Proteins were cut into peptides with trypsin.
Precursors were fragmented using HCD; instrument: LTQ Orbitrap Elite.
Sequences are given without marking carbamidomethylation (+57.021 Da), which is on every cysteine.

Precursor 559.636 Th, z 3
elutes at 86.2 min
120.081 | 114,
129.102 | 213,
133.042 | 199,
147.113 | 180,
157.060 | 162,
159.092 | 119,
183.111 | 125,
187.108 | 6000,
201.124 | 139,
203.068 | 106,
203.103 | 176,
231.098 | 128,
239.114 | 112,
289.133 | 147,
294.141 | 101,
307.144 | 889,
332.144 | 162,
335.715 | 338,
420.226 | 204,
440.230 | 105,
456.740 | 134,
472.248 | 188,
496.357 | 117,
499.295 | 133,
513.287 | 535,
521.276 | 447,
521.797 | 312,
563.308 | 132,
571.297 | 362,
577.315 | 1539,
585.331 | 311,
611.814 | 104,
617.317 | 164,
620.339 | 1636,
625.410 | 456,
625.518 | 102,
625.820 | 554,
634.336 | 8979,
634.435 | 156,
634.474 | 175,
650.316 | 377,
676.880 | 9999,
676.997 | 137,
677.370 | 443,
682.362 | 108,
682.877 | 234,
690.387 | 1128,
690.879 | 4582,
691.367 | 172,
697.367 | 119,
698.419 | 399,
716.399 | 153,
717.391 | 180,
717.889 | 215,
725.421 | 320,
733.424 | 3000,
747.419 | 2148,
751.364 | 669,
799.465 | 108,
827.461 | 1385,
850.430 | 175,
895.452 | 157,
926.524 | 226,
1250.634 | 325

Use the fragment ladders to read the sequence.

Precursor: m/z 559.636; charge: 3+; neutral mass: 1675.886 Da.

y series | from C-terminus | start H2O + H+ (19.018):
y1 147.113: +128.095 = K
y2 307.144: +160.031 = C(+57.02)
y3 420.226: +113.082 = L/I
y4 521.276: +101.050 = T
y5 650.316: +129.040 = E
y6 751.364: +101.048 = T
y7 850.430: +99.066 = V
What is left from the last y ion to MH+: 826.46 = residues left unassigned

The b ladder begins at 1.007 (a proton) and is read from the N-terminus:
b2 203.068: +202.061 = a gap consistent with A + M, or D + S
b4 472.248: +269.180 = a gap consistent with L/I + R
b5 585.331: +113.083 = L/I
b6 698.419: +113.088 = L/I
b7 827.461: +129.042 = E
b8 926.524: +99.063 = V

Sequence with mass gaps: (202.061 Da)(269.180 Da)LLEVTETLCK. Mass does not tell L from I, so L stands for either.

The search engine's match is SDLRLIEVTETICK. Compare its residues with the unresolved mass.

- SD: calculated 202.059, observed 202.061
- LR: calculated 269.185, observed 269.180
Whole peptide: calculated 1675.881 Da, measured 1675.886.

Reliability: 0.99
Peak labels:
  147.113 y_1
  307.144 y_2
  420.226 y_3
  521.276 y_4
  650.316 y_5
  751.364 y_6
  850.430 y_7
  203.068 b_2
  472.248 b_4
  585.331 b_5
  698.419 b_6
  827.461 b_7
  926.524 b_8
  129.102 y_1-H2O
  289.133 y_2-H2O
  620.339 b_11-H2O 2+
  676.880 b_12-H2O 2+
  677.370 b_12-NH3 2+
  799.465 a_7
  332.144 int(TET)
  496.357 int(LRLI)
  133.042 imm C(cam)